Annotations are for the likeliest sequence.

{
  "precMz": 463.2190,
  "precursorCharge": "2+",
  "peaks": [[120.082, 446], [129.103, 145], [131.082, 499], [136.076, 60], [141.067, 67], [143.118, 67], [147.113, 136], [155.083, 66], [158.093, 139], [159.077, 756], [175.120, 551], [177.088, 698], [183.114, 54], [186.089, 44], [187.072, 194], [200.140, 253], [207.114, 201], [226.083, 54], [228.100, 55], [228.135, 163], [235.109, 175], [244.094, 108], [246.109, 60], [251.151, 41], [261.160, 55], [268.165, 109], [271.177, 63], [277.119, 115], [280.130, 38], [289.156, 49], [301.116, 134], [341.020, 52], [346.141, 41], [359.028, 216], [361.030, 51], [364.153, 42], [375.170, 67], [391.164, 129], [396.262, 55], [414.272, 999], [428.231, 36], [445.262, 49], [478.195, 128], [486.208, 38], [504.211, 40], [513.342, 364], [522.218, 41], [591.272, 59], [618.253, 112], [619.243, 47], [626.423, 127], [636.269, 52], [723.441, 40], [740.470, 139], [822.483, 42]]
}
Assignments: y2 (177.088), b2 (159.077), b3 (246.109), b5 (522.218), b6 (636.269), b2-H2O (141.067), b3-H2O (228.100), b4-H2O (375.170), b5-H2O (504.211), b6-H2O (618.253), b6-NH3 (619.243), a2 (131.082), int SFE-H2O (346.141), int SFE (364.153), int FEN (391.164), int SFEN (478.195), F immonium (120.082)
First choice: SASFENISA (0.95)
Calculated mass: 924.4189 Da; Intensity explained: 38%; Bonds covered: 5 of 8; Neutral mass: 924.423 Da

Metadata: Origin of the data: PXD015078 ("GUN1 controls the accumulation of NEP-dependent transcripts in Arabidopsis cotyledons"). Sample from Arabidopsis thaliana. Sample details: strain: Col-0; genotype: wild type; material: seedlings (cotyledons); treatment: none (no lincomycin); time: 6 days after sowing; extract: soluble protein fraction. enzyme=trypsin. Instrument = Q Exactive.